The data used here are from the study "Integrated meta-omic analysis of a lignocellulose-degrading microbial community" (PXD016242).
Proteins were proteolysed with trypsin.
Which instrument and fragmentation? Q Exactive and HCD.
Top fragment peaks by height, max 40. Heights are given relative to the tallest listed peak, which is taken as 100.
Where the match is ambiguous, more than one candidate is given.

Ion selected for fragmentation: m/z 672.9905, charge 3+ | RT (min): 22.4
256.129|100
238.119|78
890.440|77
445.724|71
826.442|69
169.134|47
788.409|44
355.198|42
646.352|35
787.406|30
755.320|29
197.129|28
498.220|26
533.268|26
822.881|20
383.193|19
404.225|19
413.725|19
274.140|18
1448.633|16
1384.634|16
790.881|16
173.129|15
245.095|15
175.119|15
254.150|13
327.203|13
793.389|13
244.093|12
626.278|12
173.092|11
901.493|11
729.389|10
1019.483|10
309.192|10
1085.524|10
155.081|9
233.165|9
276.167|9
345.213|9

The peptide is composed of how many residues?
It contains 18 residues.

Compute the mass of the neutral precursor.
2015.950 Da, from (m/z − 1.00728) × 3.

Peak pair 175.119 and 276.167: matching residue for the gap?
Gap: 101.048 | Match: threonine (T) | Residue mass: 101.048

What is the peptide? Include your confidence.
ATTVPVGEDQQ(deam)PM(ox)LEQTR
Estimated confidence: probable
Alternative assignments: ATTVPVGEDQ(deam)QPM(ox)LEQTR (outside chance)
Localization is not certain.

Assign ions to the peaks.
m/z 175.119: y1+
m/z 276.167: y2+
m/z 404.225: y3+
m/z 533.268: y4+
m/z 646.352: y5+
m/z 793.389: y6+
m/z 890.440: y7+
m/z 445.724: y7++
m/z 1019.483: y8+
m/z 1448.633: y12+
m/z 822.881: y14++
m/z 173.092: b2+
m/z 274.140: b3+
m/z 729.389: y6-CH4SO+
m/z 826.442: y7-CH4SO+
m/z 413.725: y7-CH4SO++
m/z 1384.634: y12-CH4SO+
m/z 790.881: y14-CH4SO++
m/z 155.081: b2-H2O+
m/z 256.129: b3-H2O+
m/z 355.198: b4-H2O+
m/z 169.134: internal VP-CO
m/z 197.129: internal VP
m/z 244.093: internal DQ
m/z 245.095: internal PM(ox)
m/z 254.150: internal PVG
m/z 383.193: internal PVGE
m/z 498.220: internal PVGED
m/z 626.278: internal PVGEDQ